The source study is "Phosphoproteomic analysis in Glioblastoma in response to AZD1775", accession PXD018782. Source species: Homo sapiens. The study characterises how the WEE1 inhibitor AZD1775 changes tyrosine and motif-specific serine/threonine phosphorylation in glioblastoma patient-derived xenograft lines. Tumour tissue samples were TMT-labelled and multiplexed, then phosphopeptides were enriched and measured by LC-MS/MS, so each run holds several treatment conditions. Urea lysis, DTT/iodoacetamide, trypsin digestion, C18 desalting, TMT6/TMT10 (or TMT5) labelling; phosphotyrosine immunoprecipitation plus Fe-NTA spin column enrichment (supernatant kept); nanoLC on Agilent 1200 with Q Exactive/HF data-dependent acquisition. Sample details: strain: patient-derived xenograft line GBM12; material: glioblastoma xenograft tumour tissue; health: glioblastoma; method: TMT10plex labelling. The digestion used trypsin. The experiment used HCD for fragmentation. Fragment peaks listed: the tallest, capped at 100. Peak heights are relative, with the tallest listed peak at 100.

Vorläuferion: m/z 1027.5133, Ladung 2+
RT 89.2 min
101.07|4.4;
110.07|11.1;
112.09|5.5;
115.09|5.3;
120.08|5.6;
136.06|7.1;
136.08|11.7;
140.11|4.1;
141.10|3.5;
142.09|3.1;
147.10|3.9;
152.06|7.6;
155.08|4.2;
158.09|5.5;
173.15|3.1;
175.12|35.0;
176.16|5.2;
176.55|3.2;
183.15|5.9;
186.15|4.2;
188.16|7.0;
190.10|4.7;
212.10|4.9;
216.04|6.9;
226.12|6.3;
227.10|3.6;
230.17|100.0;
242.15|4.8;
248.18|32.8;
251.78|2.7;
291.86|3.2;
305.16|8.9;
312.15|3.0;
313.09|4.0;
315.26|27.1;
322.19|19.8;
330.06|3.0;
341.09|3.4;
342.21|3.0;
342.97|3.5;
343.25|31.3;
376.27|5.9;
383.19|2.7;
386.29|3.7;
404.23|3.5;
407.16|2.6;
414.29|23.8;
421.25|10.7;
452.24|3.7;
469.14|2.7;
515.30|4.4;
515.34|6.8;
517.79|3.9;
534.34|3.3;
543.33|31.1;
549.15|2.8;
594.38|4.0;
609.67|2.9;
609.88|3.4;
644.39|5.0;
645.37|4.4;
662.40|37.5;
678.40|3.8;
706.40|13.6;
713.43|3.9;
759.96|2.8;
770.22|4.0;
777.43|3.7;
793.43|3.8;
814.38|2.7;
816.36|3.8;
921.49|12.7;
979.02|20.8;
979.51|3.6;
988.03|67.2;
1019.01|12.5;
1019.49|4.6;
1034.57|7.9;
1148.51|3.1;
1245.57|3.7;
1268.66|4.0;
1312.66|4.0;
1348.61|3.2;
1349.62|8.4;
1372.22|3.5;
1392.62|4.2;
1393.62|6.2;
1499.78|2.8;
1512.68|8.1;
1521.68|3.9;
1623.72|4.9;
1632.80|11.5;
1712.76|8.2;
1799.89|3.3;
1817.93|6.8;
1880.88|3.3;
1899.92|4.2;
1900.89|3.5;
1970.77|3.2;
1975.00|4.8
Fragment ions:
* 175.12 = y1
* 322.19 = y2
* 421.25 = y3
* 534.34 = y4
* 662.40 = y5
* 777.43 = y6
* 343.25 = b1
* 414.29 = b2
* 543.33 = b3
* 706.40 = b4
* 793.43 = b5
* 921.49 = b6
* 1034.57 = b7
* 1392.62 = b9
* 158.09 = y1-NH3
* 305.16 = y2-NH3
* 404.23 = y3-NH3
* 645.37 = y5-NH3
* 315.26 = a1
* 386.29 = a2
* 515.34 = a3
* 678.40 = a4
* 1019.01 = prec-NH3^2+
* 101.07 = imm. Q
* 112.09 = imm. R-NH3
* 120.08 = imm. F
* 136.08 = imm. Y
* 216.04 = imm. Y(ph)
* 230.17 = tag ion
* 1393.62 = b9 M+1
Candidates: {"(tmt)-IAEYSQLY(ph)DQIVFR": "99%"}
Mods: a TMT 6/10/11-plex tag on the N-terminus and phosphorylation on Y8 | Precursor mass error: -0.2 ppm | Intensity explained: 52% | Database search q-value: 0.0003 | Species: Homo sapiens | Neutral mass: 2053.012 Da